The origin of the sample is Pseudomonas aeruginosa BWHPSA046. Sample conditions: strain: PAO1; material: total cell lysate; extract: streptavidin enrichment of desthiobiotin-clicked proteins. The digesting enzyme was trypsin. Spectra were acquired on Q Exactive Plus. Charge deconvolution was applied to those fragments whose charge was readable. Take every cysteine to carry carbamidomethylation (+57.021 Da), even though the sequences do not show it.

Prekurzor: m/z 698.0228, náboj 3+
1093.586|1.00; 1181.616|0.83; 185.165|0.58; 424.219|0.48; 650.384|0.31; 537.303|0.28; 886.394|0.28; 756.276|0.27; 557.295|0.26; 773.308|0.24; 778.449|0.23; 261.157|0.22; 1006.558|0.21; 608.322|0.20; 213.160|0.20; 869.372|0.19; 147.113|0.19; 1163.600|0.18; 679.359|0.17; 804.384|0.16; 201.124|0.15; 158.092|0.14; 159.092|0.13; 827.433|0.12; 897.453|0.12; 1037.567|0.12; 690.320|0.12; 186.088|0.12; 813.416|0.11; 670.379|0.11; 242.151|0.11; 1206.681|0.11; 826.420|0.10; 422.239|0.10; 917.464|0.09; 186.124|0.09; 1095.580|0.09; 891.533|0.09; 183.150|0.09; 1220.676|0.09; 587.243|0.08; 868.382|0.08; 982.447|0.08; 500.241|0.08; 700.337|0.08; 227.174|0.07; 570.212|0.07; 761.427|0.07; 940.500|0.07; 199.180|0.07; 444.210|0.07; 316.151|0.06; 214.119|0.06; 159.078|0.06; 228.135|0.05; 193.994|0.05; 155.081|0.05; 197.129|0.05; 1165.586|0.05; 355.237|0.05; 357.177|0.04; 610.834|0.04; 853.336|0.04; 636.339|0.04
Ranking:
  NATDNAGELISDLQLIYNK (99%)
PTMs: none | Formula: C90H146N24O33 | Calculated mass: 2091.0484 Da | Mass error: -0.9 ppm | Intensity explained: 53% | Bonds covered: 13 of 18 | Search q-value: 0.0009 | Source protein: ATP synthase gamma chain (atpG, Q9HT19) | Observed mass: 2091.047 Da
Fragment annotation: 147.113 [y1 +K], 261.157 [y2 +N], 424.219 [y3 +Y], 537.303 [y4 +I], 650.384 [y5 +L], 778.449 [y6 +Q], 891.533 [y7 +L], 1006.558 [y8 +D], 1093.586 [y9 +S], 1206.681 [y10 +I], 186.088 [b2 +NA], 587.243 [b6], 773.308 [b8 +GE], 886.394 [b9 +L], 761.427 [y6-NH3], 570.212 [b6-NH3], 756.276 [b8-NH3], 868.382 [b9-H2O], 869.372 [b9-NH3], 982.447 [b10-NH3], 158.092 [a2], 199.180 [int(LI-CO)], 201.124 [int(IS)], 227.174 [int(LI)], 242.151 [int(LQ)], 316.151 [int(ISD)], 355.237 [int(LQL)], 357.177 [int(DLQ)], 444.210 [int(SDLQ)]